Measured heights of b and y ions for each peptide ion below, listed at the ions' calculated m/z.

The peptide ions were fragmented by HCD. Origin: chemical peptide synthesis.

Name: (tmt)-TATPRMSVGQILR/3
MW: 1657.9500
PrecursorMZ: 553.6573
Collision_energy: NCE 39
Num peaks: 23
175.119 100 y1
288.203 9 y2
331.218 11 b1
378.732 28 b5++
401.287 6 y3
402.255 24 b2
444.252 2 b6++
487.768 6 b7++
503.303 55 b3
529.346 5 y4
537.302 10 b8++
565.813 24 b9++
578.835 11 y10++
586.367 43 y5
629.358 7 y11++
629.842 81 b10++
664.877 10 y12++
685.436 14 y6
686.384 24 b11++
742.926 15 b12++
772.468 21 y7
903.508 19 y8
1258.677 3 b10

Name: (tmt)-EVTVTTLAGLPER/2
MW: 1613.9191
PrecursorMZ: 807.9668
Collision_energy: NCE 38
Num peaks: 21
175.119 64 y1
359.213 100 b1
401.214 32 y3
458.281 50 b2
514.298 6 y4
559.329 46 b3
571.320 12 y5
642.357 14 y6
658.397 27 b4
755.441 11 y7
759.445 22 b5
856.489 11 y8
860.493 23 b6
957.536 27 y9
973.577 12 b7
1044.614 16 b8
1056.605 18 y10
1101.635 24 b9
1157.652 28 y11
1214.719 5 b10
1256.721 23 y12

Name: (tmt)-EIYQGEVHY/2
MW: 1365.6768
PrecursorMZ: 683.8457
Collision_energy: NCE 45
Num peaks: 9
182.081 1 y1
319.140 31 y2
359.213 100 b1
418.208 1 y3
472.297 68 b2
635.360 31 b3
763.419 17 b4
820.440 19 b5
949.483 10 b6

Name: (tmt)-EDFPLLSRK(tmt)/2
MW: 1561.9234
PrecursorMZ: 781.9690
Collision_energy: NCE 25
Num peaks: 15
359.213 11 b1
376.276 19 y1
471.819 4 y6++
474.240 80 b2
545.353 100 y7++
594.335 6 b8++
602.866 16 y8++
619.409 5 y3
621.308 16 b3
831.445 4 b5
942.630 21 y6
944.529 2 b6
1089.698 57 y7
1187.662 12 b8
1204.725 10 y8

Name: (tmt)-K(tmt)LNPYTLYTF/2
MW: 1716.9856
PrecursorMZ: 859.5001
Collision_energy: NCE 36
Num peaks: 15
166.086 6 y1
267.134 11 y2
537.839 63 b5++
587.428 18 b1
588.363 100 b6++
644.905 34 b7++
700.512 9 b2
726.437 5 b8++
776.961 2 b9++
814.555 37 b3
911.608 2 b4
1074.671 8 b5
1175.719 10 b6
1288.803 5 b7
1451.866 1 b8

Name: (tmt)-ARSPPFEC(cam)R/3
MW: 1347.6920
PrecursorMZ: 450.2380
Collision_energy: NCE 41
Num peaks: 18
175.119 69 y1
229.158 100 b2++
272.674 12 b3++
301.207 26 b1
321.200 16 b4++
335.150 81 y2
354.660 8 y5++
369.727 20 b5++
403.187 7 y6++
443.261 15 b6++
457.308 7 b2
464.192 19 y3
507.782 18 b7++
587.797 4 b8++
611.261 44 y4
708.313 96 y5
805.366 39 y6
892.398 11 y7

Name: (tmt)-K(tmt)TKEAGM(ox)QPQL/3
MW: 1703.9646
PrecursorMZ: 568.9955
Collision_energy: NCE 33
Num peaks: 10
132.102 2 y1
260.160 3 y2
357.213 28 y3
408.789 3 b3++
473.310 7 b4++
508.829 9 b5++
537.340 15 b6++
610.857 40 b7++
674.887 100 b8++
787.442 5 b10++